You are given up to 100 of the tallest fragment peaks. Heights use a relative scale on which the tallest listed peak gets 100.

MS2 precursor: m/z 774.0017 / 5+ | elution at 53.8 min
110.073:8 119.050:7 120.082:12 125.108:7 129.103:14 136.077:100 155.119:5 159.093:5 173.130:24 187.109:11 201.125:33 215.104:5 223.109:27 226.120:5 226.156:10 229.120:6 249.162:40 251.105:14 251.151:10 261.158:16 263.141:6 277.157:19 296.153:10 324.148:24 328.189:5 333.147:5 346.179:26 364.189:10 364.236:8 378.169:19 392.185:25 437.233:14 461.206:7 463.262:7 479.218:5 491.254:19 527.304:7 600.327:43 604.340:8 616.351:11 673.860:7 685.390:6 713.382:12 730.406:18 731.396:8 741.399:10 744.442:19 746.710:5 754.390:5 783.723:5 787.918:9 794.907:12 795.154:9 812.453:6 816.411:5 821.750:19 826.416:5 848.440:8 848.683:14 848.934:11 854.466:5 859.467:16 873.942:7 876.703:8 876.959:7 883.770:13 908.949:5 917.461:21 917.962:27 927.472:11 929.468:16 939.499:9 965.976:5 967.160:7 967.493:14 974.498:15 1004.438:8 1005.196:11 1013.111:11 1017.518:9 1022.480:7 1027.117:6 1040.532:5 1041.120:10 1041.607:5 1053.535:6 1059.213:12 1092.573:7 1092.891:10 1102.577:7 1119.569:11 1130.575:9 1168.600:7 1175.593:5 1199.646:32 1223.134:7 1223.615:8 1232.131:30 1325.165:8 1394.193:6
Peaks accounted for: y20(2+) at 1017.518 | y22(2+) at 1119.569 | y22(3+) at 746.710 | y24(2+) at 1232.131 | y24(3+) at 821.750 | y25(2+) at 1325.165 | y25(3+) at 883.770 | y26(3+) at 929.468 | y27(3+) at 967.160 | y29(3+) at 1059.213 | y31(3+) at 1130.575 | b2 at 201.125 | b3 at 364.189 | y24-H2O(2+) at 1223.134 | y24-NH3(2+) at 1223.615 | b3-H2O at 346.179 | b10-H2O at 1199.646 | b10-H2O(2+) at 600.327 | a2 at 173.130 | int. LDV at 328.189 | int. LIH at 364.236 | int. DVY at 378.169 | int. YLD at 392.185 | int. IHW at 437.233 | int. SYLD at 479.218 | int. YLDV at 491.254 | int. YLIH at 527.304 | Imm-H at 110.073 | Imm-F at 120.082 | Imm-Y at 136.077 | Imm-W at 159.093 | y27(3+) M+1 at 967.493
First choice: LSYLDVYLIHWPQGFKSGDDLFPKDDKGN(deam)AIGGKA - 85%
Formula: C179H265N43O53
Explained intensity: 45%
Bond coverage: 10 of 34
Protein: Aldo-keto reductase family 1 member B10 (AKR1B10, O60218)
Protein's organism: Homo sapiens

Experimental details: The material is from Homo sapiens. Acquired with HCD fragmentation.